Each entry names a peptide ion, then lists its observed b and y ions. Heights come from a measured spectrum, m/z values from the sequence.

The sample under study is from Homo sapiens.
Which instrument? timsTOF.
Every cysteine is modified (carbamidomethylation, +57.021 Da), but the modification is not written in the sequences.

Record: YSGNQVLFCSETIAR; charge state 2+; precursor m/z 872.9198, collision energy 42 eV
308.12:7900 (b3)
460.29:9999 (y4)
550.23:3100 (b5)
649.29:6601 (b6)
676.36:9701 (y6)
762.38:6498 (b7)
836.39:7201 (y7)
909.45:900 (b8)
983.46:9901 (y8)
1096.55:900 (y9)
1195.61:1899 (y10)

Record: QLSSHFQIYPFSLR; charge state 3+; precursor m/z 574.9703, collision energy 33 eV
375.24:4455 (y3)
522.30:466 (y4)
601.30:2900 (b10++)
619.36:9999 (y5)
700.34:1348 (b6)
741.38:2539 (y12++)
782.42:1554 (y6)
828.40:3833 (b7)
895.50:4353 (y7)
1170.63:2695 (y9)

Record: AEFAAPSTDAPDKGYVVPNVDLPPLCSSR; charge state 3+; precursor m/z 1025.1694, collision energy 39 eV
348.16:3537 (b3)
408.71:3962 (y7++)
419.19:1708 (b4)
490.23:8778 (b5)
509.21:2073 (y4)
587.28:4938 (b6)
622.30:5180 (y5)
677.84:6952 (y12++)
727.38:4450 (y13++)
761.35:9999 (b15++)
775.36:2988 (b8)
810.88:4084 (b16++)
816.40:1586 (y7)
860.41:3962 (b17++)
908.94:6645 (b18++)
929.49:2012 (y8)
961.43:3110 (b10)
965.96:7319 (b19++)
1008.51:5302 (y18++)
1015.50:610 (b20++)
1044.51:4633 (y9)
1129.55:3354 (b22++)
1244.11:2744 (y23++)
1292.64:2378 (y24++)
1354.68:2866 (y12)
1363.68:4206 (y26++)

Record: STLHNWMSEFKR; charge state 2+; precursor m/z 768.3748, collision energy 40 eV
439.23:6371 (b4)
450.28:5068 (y3)
553.27:8354 (b5)
579.32:3288 (y4)
666.36:5000 (y5)
739.35:9999 (b6)
797.40:9315 (y6)
870.39:1233 (b7)
983.48:616 (y7)
1097.52:3630 (y8)
1233.54:3425 (b10)
1234.58:1781 (y9)
1347.66:3972 (y10)

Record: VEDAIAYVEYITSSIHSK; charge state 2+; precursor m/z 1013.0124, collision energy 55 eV
234.14:9999 (y2)
344.15:7636 (b3)
371.20:3545 (y3)
415.18:7543 (b4)
484.29:4636 (y4)
528.27:5273 (b5)
571.32:4182 (y5)
599.30:8090 (b6)
658.35:4091 (y6)
759.40:7182 (y7)
762.37:5000 (b7)
861.44:4909 (b8)
872.48:4909 (y8)
1035.55:5092 (y9)
1164.59:3364 (y10)
1263.66:6454 (y11)
1426.72:1273 (y12)

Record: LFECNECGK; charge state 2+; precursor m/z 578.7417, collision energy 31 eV
364.16:6816 (y3)
390.20:741 (b3)
493.21:6147 (y4)
607.25:4443 (y5)
664.28:4370 (b5)
767.28:4519 (y6)
793.32:3110 (b6)
896.32:9999 (y7)
1043.39:4519 (y8)

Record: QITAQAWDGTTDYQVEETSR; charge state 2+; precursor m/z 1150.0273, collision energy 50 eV
262.15:1570 (y2)
343.20:5200 (b3)
363.20:2824 (y3)
414.23:1749 (b4)
492.24:4126 (y4)
542.29:9999 (b5)
613.33:9193 (b6)
621.28:3811 (y5)
720.35:4575 (y6)
799.41:3767 (b7)
848.41:2422 (y7)
914.44:3586 (b8)
971.46:2646 (b9)
1011.47:2512 (y8)
1072.51:2600 (b10)
1126.50:4170 (y9)
1173.55:2063 (b11)
1227.55:1929 (y10)
1288.58:2466 (b12)
1328.60:942 (y11)
1385.62:3452 (y12)
1500.64:1525 (y13)
1579.70:1614 (b14)
1686.72:403 (y14)

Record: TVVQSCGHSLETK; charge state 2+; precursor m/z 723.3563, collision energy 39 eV
300.19:5781 (b3)
377.20:5390 (y3)
428.25:3906 (b4)
490.29:6640 (y4)
577.32:9999 (y5)
675.31:781 (b6)
714.38:703 (y6)
771.40:5234 (y7)
931.43:3593 (y8)
956.43:781 (b9)
1018.46:1640 (y9)
1069.51:4062 (b10)
1146.52:4140 (y10)
1198.55:4531 (b11)
1245.59:5781 (y11)

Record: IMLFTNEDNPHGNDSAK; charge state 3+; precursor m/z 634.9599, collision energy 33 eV
218.15:1703 (y2)
245.13:4033 (b2)
305.18:1368 (y3)
358.22:1324 (b3)
364.67:335 (y7++)
413.20:2531 (y8++)
420.21:2883 (y4)
470.22:946 (y9++)
505.28:1528 (b4)
527.73:1164 (y10++)
534.25:844 (y5)
591.27:4265 (y6)
592.25:3100 (y11++)
606.33:873 (b5)
649.27:3945 (y12++)
699.80:9999 (y13++)
728.33:4397 (y7)
773.33:6274 (y14++)
799.85:1048 (b14++)
825.38:8324 (y8)
829.87:6635 (y15++)
849.42:611 (b7)
895.39:1077 (y16++)
939.43:2649 (y9)
1054.45:2998 (y10)
1078.49:582 (b9)
1183.50:2241 (y11)
1297.54:131 (y12)
1398.59:1354 (y13)
1545.66:903 (y14)

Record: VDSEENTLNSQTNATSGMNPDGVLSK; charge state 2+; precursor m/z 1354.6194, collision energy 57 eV
347.23:8310 (y3)
503.32:7465 (y5)
715.40:9154 (y7)
775.31:8027 (b7)
829.44:7182 (y8)
1002.44:7040 (b9)
1017.50:8871 (y10)
1104.54:4787 (y11)
1205.58:5634 (y12)
1217.53:9999 (b11)
1390.66:5634 (y14)
1491.71:5776 (y15)
1503.66:6196 (b14)
1604.70:2676 (b15)

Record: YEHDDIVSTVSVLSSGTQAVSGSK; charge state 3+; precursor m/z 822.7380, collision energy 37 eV
291.17:1904 (y3)
378.20:3676 (y4)
430.17:1058 (b3)
436.69:4655 (b7++)
477.27:1323 (y5)
480.21:2010 (b8++)
504.75:2142 (y11++)
530.73:1693 (b9++)
545.20:238 (b4)
548.30:2829 (y6)
561.29:1693 (y12++)
580.27:2856 (b10++)
610.83:3227 (y13++)
623.78:2988 (b11++)
654.34:1799 (y14++)
660.23:1058 (b5)
673.32:2196 (b12++)
676.36:2301 (y7)
729.86:2380 (b13++)
773.31:3122 (b6)
773.38:4470 (b14++)
777.41:2196 (y8)
834.43:8622 (y9)
845.40:793 (b16++)
872.38:1534 (b7)
895.93:1031 (b17++)
921.46:8149 (y10)
959.41:1376 (b8)
961.51:1138 (y20++)
995.47:1323 (b19++)
1008.50:9999 (y11)
1045.01:2275 (b20++)
1060.46:1534 (b9)
1121.58:2883 (y12)
1159.53:1323 (b10)
1160.55:1745 (b23++)
1220.65:846 (y13)
1246.56:1269 (b11)
1307.68:1561 (y14)
1345.63:1296 (b12)
1458.71:1640 (b13)

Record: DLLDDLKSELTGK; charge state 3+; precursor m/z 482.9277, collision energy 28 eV
305.18:4716 (y3)
438.26:4528 (y8++)
495.78:818 (y9++)
547.31:4653 (y5)
553.29:8803 (y10++)
609.83:9999 (y11++)
634.34:5092 (y6)
666.37:7045 (y12++)
762.44:4968 (y7)
875.52:4653 (y8)
990.55:3584 (y9)
1105.57:4150 (y10)

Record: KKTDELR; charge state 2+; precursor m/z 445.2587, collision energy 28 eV
257.20:4472 (b2)
288.20:3000 (y2)
417.25:4580 (y3)
473.27:4367 (b4)
532.27:3999 (y4)
602.31:4157 (b5)
633.32:9999 (y5)
761.42:5737 (y6)